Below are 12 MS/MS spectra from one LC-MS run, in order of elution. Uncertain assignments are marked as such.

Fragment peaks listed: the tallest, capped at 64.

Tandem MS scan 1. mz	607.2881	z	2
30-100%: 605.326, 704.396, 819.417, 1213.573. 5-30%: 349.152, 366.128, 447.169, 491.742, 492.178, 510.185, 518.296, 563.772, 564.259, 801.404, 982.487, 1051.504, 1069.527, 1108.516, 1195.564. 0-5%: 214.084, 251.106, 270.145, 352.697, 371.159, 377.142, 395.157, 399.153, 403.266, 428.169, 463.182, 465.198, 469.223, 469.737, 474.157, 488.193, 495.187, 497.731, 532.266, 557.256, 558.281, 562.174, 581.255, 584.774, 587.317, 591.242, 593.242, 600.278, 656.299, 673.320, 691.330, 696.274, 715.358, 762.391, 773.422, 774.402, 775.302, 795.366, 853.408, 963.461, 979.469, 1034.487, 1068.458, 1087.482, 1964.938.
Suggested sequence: SGSYDVSDK[Carbamidomethyl]AK
Confidence: favoured
Alternative assignments: SGSYDVSDKAK[Carbamidomethyl] (outside chance)
Positional isomers that this scan does not fully resolve.
Annotated peaks, assuming the first:
- b3-H2O, 214.084
- y6 2+, 352.697
- int(SYD), 366.128
- b4-H2O, 377.142
- b4, 395.157
- y3, 403.266
- int(SYDV), 465.198
- y8 2+, 491.742
- b5-H2O, 492.178
- b5, 510.185
- y4, 518.296
- y10 2+, 563.772
- y5-H2O, 587.317
- b6-H2O, 591.242
- y5, 605.326
- b7, 696.274
- y6, 704.396
- y7-H2O, 801.404
- y7, 819.417
- y8, 982.487
- y9-H2O, 1051.504
- y9, 1069.527
- y10-H2O, 1108.516
- parent, 1213.573

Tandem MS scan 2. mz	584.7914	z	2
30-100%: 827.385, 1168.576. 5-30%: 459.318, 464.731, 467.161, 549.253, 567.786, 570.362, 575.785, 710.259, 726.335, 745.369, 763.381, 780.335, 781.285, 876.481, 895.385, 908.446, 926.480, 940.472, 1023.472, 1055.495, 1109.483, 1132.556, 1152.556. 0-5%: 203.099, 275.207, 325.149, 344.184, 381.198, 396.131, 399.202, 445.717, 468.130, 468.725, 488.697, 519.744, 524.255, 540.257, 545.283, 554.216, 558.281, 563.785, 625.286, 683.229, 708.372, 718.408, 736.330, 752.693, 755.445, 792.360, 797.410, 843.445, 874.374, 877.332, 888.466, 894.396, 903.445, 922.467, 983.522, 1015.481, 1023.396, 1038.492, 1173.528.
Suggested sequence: IEEANEALKK with an aluminium ion in place of three protons (+23.958 Da) (unlocalised)
Confidence: uncertain
Alternative assignments: none
Annotated peaks:
- y2, 275.207
- a3, 344.184
- y7 2+, 399.202
- y9-NH3 2+, 519.744
- parent-H2O 2+, 575.785
- y6-H2O, 708.372
- b6, 710.259
- b7, 781.285
- y7, 797.410
- y8-H2O, 908.446
- y9, 1055.495
- parent, 1168.576

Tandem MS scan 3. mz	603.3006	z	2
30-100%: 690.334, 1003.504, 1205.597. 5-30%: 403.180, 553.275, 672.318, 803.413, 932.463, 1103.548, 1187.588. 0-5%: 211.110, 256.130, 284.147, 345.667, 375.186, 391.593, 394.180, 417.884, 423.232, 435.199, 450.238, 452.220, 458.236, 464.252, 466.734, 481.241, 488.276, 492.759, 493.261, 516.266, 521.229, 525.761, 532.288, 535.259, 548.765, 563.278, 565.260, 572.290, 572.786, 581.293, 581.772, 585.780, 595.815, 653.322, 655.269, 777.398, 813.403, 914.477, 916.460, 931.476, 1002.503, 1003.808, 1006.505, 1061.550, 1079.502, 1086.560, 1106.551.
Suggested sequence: TTAQ[Deamidated]IHTNYR
Confidence: secure
Alternative assignments: none
Annotated peaks:
- b3-H2O, 256.130
- y5 2+, 345.667
- a4, 375.186
- b4, 403.180
- y3-NH3, 435.199
- y3, 452.220
- y7 2+, 466.734
- int(Q[Deamidated]IHT), 481.241
- b5, 516.266
- y4-H2O, 535.259
- y4, 553.275
- b6, 653.322
- y5-H2O, 672.318
- y5, 690.334
- y6, 803.413
- y7, 932.463
- y8, 1003.504
- parent, 1205.597

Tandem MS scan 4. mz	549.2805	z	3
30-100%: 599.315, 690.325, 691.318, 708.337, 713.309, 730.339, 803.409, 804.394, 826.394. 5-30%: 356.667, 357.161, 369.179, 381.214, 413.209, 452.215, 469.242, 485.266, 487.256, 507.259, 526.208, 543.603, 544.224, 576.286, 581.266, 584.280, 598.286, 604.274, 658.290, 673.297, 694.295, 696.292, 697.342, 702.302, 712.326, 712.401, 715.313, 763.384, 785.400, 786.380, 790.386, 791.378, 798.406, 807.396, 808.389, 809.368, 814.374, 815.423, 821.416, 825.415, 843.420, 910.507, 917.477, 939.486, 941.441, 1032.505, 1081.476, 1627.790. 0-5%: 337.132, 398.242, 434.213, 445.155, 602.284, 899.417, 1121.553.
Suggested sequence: QKETQDLLNS[Dehydrated]C[Carbamidomethyl]TVK
Confidence: uncertain
Alternative assignments: none
Annotated peaks:
- b6-H2O 2+, 356.667
- b6-NH3 2+, 357.161
- b3-NH3, 369.179
- b7-H2O 2+, 413.209
- b4-H2O, 469.242
- b4, 487.256
- y4, 507.259
- parent-NH3 3+, 543.603
- y5, 576.286
- b5-NH3, 598.286
- y6-NH3, 673.297
- y6, 690.325
- b6-H2O, 712.326
- b6-NH3, 713.309
- b6, 730.339
- y7-H2O, 785.400
- y7-NH3, 786.380
- y7, 803.409
- a7, 815.423
- b7-H2O, 825.415
- b7-NH3, 826.394
- b7, 843.420
- b8-NH3, 939.486
- b10-H2O, 1121.553

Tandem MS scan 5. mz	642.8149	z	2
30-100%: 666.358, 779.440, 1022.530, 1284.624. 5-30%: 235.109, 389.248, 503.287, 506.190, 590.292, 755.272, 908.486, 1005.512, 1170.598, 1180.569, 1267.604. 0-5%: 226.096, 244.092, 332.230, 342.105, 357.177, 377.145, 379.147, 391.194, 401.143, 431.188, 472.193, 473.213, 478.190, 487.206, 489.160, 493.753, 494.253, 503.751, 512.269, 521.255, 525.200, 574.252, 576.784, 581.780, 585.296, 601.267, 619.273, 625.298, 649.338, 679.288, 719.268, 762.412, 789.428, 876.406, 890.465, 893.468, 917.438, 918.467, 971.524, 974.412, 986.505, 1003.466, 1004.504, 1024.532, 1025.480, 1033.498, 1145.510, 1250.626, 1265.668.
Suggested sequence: DFNELYNGGKK
Confidence: secure
Alternative assignments: none
Annotated peaks:
- a2, 235.109
- int(NE), 244.092
- y3, 332.230
- int(NEL), 357.177
- b3, 377.145
- y4, 389.248
- a4, 478.190
- b4-NH3, 489.160
- y5, 503.287
- b4, 506.190
- y10-NH3 2+, 576.784
- y10 2+, 585.296
- b5-H2O, 601.267
- b5, 619.273
- y6-NH3, 649.338
- y6, 666.358
- y7-NH3, 762.412
- y7, 779.440
- y8-H2O, 890.465
- y8, 908.486
- y9-H2O, 1004.504
- y9-NH3, 1005.512
- y9, 1022.530
- parent, 1284.624

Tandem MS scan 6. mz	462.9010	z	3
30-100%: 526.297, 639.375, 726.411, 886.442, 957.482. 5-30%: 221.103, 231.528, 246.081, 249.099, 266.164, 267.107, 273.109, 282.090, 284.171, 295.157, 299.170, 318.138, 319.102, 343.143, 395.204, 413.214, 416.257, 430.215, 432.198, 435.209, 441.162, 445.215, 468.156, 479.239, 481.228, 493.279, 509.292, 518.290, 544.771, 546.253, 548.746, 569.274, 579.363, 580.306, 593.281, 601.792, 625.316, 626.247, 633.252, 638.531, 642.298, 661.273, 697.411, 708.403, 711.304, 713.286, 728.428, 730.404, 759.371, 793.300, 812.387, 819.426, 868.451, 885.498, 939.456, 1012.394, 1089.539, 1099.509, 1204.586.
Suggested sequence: LANMAC[Carbamidomethyl]SLIEHK
Confidence: secure
Alternative assignments: none
Annotated peaks:
- int(EH-H2O), 249.099
- int(EH), 267.107
- y2, 284.171
- b3, 299.170
- y3-H2O, 395.204
- y3, 413.214
- b4, 430.215
- y7-NH3 2+, 435.209
- y8 2+, 479.239
- int(LIEH), 493.279
- y4, 526.297
- y9 2+, 544.771
- y10-NH3 2+, 593.281
- y10 2+, 601.792
- y5, 639.375
- b6, 661.273
- y6-H2O, 708.403
- y6, 726.411
- y7, 886.442
- y8-H2O, 939.456
- y8, 957.482

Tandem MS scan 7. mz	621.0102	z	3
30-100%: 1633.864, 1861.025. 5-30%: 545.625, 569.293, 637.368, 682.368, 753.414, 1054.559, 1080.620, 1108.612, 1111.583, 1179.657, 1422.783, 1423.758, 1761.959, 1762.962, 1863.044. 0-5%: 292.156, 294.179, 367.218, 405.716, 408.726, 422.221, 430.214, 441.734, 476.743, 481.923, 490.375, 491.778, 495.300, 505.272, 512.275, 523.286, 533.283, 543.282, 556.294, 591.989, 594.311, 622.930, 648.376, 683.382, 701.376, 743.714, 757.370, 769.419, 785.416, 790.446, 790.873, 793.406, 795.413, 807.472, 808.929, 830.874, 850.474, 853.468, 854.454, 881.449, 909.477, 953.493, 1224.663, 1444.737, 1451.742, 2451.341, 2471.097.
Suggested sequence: VKPNPTIGFT[Dehydrated]AALGTTYK
Confidence: probable
Alternative assignments: none
Annotated peaks:
- b7-NH3 2+, 367.218
- y4, 512.275
- int(PNPTI), 523.286
- y11 2+, 556.294
- y5, 569.293
- b6, 637.368
- y7, 753.414
- b8-NH3, 790.446
- b8, 807.472
- y16-NH3 2+, 808.929
- y10, 1054.559
- a11, 1080.620
- b11, 1108.612
- y11, 1111.583
- b12, 1179.657
- y12, 1224.663
- y14, 1422.783
- y16, 1633.864
- y17, 1761.959
- y17 isotope, 1762.962
- parent, 1861.025

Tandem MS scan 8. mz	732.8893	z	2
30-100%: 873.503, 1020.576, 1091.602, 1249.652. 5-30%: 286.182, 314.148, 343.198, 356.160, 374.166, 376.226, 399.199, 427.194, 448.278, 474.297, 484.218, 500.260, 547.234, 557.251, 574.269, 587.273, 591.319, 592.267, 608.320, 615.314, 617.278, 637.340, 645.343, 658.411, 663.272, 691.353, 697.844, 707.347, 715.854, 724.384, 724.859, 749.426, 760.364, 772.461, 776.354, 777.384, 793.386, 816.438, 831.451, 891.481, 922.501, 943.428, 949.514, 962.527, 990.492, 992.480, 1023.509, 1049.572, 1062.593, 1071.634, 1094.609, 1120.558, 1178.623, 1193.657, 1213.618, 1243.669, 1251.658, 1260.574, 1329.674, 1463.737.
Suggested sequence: SANTAFTNPISTLK
Confidence: probable
Alternative assignments: none
Annotated peaks:
- b4-H2O, 356.160
- b4, 374.166
- b5-H2O, 427.194
- y4, 448.278
- b6-H2O, 574.269
- b6, 592.267
- y12-NH3 2+, 645.343
- y6, 658.411
- parent-NH3 2+, 724.384
- y7, 772.461
- y8, 873.503
- y9, 1020.576
- y10, 1091.602

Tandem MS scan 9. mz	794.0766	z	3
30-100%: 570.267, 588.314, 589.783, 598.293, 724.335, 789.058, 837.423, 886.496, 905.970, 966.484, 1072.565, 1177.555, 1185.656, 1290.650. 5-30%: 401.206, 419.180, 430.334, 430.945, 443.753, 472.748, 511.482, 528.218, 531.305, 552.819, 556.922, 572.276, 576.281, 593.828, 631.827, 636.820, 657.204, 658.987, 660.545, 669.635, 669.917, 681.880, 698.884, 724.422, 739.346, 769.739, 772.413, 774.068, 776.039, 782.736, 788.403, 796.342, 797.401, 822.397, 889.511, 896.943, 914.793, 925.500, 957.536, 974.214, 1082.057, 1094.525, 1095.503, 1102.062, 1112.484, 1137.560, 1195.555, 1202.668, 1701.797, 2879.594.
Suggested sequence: RYSYPGIEQTLN[Deamidated]AANLEAAVAK
Confidence: secure
Alternative assignments: none
Annotated peaks:
- int(TLN[Deamidated]A), 401.206
- y9 2+, 443.753
- b4, 570.267
- b10-NH3 2+, 589.783
- b10 2+, 598.293
- y14-H2O 2+, 698.884
- b6, 724.335
- b13-NH3 2+, 739.346
- y15 2+, 772.413
- parent-NH3 3+, 788.403
- b7, 837.423
- y9, 886.496
- b16 2+, 896.943
- y18 2+, 905.970
- y10, 957.536
- b8, 966.484
- y11, 1072.565
- b20 2+, 1082.057
- b9, 1094.525
- b10-H2O, 1177.555
- y12, 1185.656
- b10, 1195.555
- b11-H2O, 1290.650

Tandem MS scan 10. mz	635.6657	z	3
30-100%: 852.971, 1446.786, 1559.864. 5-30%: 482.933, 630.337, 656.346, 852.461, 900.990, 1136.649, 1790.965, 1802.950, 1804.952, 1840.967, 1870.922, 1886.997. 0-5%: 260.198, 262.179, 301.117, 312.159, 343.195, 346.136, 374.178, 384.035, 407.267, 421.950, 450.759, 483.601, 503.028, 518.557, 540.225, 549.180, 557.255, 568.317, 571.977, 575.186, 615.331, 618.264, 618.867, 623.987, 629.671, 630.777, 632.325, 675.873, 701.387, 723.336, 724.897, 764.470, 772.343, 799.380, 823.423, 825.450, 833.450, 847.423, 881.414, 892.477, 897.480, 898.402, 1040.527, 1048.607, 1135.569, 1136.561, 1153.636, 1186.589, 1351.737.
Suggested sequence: NSGSIPDVSGLDKVEFLK
Confidence: favoured
Alternative assignments: none
Annotated peaks:
- y2, 260.198
- int(PDV), 312.159
- b4, 346.136
- y3, 407.267
- y10 2+, 568.317
- parent-H2O 3+, 629.671
- b16 2+, 823.423
- y16 2+, 852.461
- y9, 1048.607
- y13, 1446.786
- y14, 1559.864
- y17, 1790.965

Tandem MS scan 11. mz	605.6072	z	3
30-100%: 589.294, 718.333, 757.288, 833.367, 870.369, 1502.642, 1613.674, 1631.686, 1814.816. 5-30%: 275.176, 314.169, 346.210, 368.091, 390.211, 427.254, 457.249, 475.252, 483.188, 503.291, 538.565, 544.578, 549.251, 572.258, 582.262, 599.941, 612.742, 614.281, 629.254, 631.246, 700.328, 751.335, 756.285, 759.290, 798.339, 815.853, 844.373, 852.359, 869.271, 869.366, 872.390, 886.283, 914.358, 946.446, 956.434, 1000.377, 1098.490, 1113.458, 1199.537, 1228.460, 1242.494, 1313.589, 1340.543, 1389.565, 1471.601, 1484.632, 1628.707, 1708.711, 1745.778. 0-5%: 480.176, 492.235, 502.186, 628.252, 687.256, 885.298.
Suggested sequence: ALELFELIDENEAAGK + an iron(III) ion in place of three protons (+52.911 Da) (site open)
Confidence: probable
Alternative assignments: none
Annotated peaks:
- y3, 275.176
- b3, 314.169
- y4, 346.210
- b4, 427.254
- y5-H2O, 457.249
- y5, 475.252
- int(LELF), 503.291
- y6-NH3, 572.258
- y6, 589.294
- parent-NH3 3+, 599.941
- y11-NH3 2+, 612.742
- y7-H2O, 700.328
- y7, 718.333
- y13 2+, 751.335
- b6, 756.285
- y14 2+, 815.853
- y8, 833.367
- b7, 869.366
- y15 2+, 872.390
- y9, 946.446
- b11, 1340.543
- y13-NH3, 1484.632
- y14-NH3, 1613.674
- parent, 1814.816

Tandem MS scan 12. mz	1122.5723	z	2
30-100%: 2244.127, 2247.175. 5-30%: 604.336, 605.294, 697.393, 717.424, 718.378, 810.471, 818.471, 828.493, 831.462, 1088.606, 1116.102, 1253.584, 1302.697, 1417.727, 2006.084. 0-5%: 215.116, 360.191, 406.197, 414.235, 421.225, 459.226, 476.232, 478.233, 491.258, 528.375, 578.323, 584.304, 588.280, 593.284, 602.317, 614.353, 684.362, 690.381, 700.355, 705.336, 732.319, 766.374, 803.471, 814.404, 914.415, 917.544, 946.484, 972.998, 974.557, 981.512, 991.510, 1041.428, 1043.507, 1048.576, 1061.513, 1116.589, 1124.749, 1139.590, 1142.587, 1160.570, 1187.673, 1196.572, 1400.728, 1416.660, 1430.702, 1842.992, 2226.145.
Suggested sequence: SGGVLISTLYGGASYLNLMN[Deamidated]GR
Confidence: favoured
Alternative assignments: SGGVLISTLYGGASYLN[Deamidated]LMNGR (outside chance)
Positional isomers that this scan does not fully resolve.
Annotated peaks, assuming the first:
- y2-NH3, 215.116
- b5, 414.235
- b7, 614.353
- b8-H2O, 697.393
- y6, 705.336
- b9-H2O, 810.471
- b9, 828.493
- b11, 1048.576
- y11, 1196.572
- y12, 1253.584
- y13, 1416.660
- parent, 2244.127

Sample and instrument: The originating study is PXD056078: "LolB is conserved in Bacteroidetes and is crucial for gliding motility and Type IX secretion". Source species: Flavobacterium johnsoniae. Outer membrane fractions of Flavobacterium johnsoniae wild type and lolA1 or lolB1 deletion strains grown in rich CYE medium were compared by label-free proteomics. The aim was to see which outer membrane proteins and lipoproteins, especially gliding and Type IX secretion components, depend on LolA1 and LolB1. The proteins were cleaved with trypsin. Data acquired on timsTOF Pro.